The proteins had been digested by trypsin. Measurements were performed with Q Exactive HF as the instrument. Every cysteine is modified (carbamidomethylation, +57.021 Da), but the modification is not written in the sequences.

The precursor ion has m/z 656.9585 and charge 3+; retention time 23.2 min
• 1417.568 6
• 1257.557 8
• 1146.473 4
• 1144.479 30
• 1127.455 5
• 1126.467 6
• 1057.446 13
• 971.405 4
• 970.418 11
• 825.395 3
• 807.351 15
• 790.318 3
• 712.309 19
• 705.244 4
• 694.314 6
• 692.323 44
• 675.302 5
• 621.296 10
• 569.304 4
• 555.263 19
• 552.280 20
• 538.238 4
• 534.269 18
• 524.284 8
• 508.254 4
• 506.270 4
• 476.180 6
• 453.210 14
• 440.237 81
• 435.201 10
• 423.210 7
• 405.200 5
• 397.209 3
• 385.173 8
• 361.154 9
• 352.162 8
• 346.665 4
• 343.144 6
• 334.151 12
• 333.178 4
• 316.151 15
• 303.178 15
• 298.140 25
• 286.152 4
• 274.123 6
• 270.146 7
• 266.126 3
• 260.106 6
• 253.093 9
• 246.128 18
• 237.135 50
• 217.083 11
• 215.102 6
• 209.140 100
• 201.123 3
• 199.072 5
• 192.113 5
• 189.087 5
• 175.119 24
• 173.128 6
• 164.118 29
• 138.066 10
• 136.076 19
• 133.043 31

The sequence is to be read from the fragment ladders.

Precursor m/z 656.9585 at 3+ works out to 1967.854 Da neutral mass.

Reading the y ions from the C-terminus, with water plus a proton (19.018) as the start:
y1 175.119: +156.101 = R
y2 303.178: +128.059 = Q
y3 440.237: +137.059 = H
y4 555.263: +115.026 = D
y5 692.323: +137.060 = H
y6 807.351: +115.028 = D
y7 970.418: +163.067 = Y
y8 1057.446: +87.028 = S
y9 1144.479: +87.033 = S
y10 1257.557: +113.078 = L/I
MH+ minus the last y ion: 711.30 = an unresolved gap

We read the b series from the N-terminus, starting from a proton (1.007):
b2 237.135: +236.128 = a gap, perhaps H + V
b3 352.162: +115.027 = D
b4 453.210: +101.048 = T
b5 552.280: +99.070 = V
b6 712.309: +160.029 = C(+57.02)
b7 825.395: +113.086 = L/I

That gives <gap 236.128>DTVCLSSYDHDHQR; these steps do not settle the rest. L = Leu or Ile.

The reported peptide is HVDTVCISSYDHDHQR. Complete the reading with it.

236.128 = HV (calculated 236.127)
Whole peptide: calculated 1967.854 Da, measured 1967.854.

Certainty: high, 99%
Annotation: imm C(cam) at 133.043, imm Y at 136.076, int. TV-CO at 173.128, y1 at 175.119, int. DT-CO at 189.087, int. DT-H2O at 199.072, int. TV at 201.123, a2 at 209.140, int. VD at 215.102, int. DT at 217.083, b2 at 237.135, int. CI-CO at 246.128, int. DH at 253.093, int. VC at 260.106, int. HQ at 266.126, int. CI at 274.123, y2-NH3 at 286.152, int. VDT-H2O at 298.140, y2 at 303.178, int. VDT at 316.151, b3-H2O at 334.151, int. TVC-H2O at 343.144, y5(2+) at 346.665, b3 at 352.162, int. TVC at 361.154, y3-NH3 at 423.210, b4-H2O at 435.201, y3 at 440.237, b4 at 453.210, int. DTVC at 476.180, a5 at 524.284, b5-H2O at 534.269, y4-NH3 at 538.238, b5 at 552.280, y4 at 555.263, y5-NH3 at 675.302, y5 at 692.323, b6 at 712.309, y6-NH3 at 790.318, y6 at 807.351, b7 at 825.395, y7 at 970.418, y8 at 1057.446, y9-H2O at 1126.467, y9-NH3 at 1127.455, y9 at 1144.479, y10 at 1257.557